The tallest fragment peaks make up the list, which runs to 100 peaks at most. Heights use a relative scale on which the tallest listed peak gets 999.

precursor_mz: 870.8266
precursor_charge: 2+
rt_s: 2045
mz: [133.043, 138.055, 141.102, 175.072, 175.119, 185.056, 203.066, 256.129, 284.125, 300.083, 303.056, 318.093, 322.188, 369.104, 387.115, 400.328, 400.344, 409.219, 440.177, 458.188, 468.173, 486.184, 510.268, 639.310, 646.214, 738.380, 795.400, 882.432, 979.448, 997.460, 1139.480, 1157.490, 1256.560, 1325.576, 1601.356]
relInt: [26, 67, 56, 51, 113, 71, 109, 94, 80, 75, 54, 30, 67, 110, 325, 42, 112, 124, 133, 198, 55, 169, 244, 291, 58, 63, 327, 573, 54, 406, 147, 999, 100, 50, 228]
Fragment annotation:
ion	m/z
y10	1157.490
y8	882.432
y9	997.460
y7	795.400
b4-H3PO4	387.115
y5	639.310
y4	510.268
b5-H3PO4	486.184
y10-H2O	1139.480
y3	409.219
y1	175.119
b2	203.066
y11	1256.560
b3-H2O	300.083
b2-H2O	185.056
y2	322.188
y6	738.380
b6-H3PO4	646.214
y9-H2O	979.448
a2	175.072
y12-H3PO4	1325.576
b3	318.093
imm. C(cam)	133.043
Best hit: DSDS[+79.9663]VC[+57.0215]DSGVETSFR
Posterior probability: 0.98
Close rivals: none in contention
Mods: phosphorylation on S4 and carbamidomethylation on C6
Calculated mass: 1739.6346 Da
Precursor mass error: +2.3 ppm
Share of listed intensity explained: 78%
Cleavages seen: 13 of 14
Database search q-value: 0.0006
Protein: Nuclear factor NF-kappa-B p105 subunit (NFKB1, P19838)
Organism: Homo sapiens
Neutral mass: 1739.639 Da
Order not fixed by the main ion series: D1-S2

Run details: Sample: Homo sapiens. The sample: strain: U2OS; material: cells; genotype: stable HA-RelA expression; treatment: vehicle (DMSO); dose: 0.1% DMSO; time: 120 min; medium: DMEM with 10% FBS; extract: anti-HA RelA immunoprecipitation, TiO2 phosphopeptide enrichment. Cleavage enzyme: trypsin. Instrument = Q Exactive HF; fragmentation = HCD.